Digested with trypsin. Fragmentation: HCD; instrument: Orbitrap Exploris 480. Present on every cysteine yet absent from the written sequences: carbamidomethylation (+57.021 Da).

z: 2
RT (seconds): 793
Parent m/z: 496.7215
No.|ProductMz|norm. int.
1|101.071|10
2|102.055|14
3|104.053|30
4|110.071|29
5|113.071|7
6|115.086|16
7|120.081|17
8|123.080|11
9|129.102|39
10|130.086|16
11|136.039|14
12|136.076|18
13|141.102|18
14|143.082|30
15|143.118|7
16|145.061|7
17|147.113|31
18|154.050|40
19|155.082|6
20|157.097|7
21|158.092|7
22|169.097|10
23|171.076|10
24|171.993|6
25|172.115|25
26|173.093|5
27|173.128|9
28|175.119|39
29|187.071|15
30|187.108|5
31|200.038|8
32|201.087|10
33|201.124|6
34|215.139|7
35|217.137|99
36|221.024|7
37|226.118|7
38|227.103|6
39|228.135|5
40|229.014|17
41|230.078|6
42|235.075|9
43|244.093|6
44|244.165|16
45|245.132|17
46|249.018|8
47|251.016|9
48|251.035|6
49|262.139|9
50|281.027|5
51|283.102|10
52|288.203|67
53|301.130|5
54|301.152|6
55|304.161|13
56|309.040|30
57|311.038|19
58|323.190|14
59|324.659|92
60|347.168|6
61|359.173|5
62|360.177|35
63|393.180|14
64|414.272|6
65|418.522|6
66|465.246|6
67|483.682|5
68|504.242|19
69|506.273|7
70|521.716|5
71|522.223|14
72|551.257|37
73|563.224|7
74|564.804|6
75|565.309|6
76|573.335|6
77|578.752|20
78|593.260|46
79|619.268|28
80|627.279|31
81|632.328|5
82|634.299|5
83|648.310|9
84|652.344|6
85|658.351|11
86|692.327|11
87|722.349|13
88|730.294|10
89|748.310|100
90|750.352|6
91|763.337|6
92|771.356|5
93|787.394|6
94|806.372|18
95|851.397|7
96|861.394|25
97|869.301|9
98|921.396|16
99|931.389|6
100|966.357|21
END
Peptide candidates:
1. MIEDAEER: near certain
Mods: none
Calculated mass: 991.4281 Da
Precursor error: +0.4 ppm
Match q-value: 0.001
Measured neutral mass: 991.428 Da
Marked peaks: 748.310 [y6] | 217.137 [a2] | 175.119 [y1] | 104.053 [imm(M)] | 619.268 [y5] | 861.394 [y7] | 504.242 [y4] | 245.132 [b2] | 102.055 [imm(E)] | 304.161 [y2] | 730.294 [y6-H2O] | 158.092 [y1-NH3] | 301.130 [y5-H2O^2+]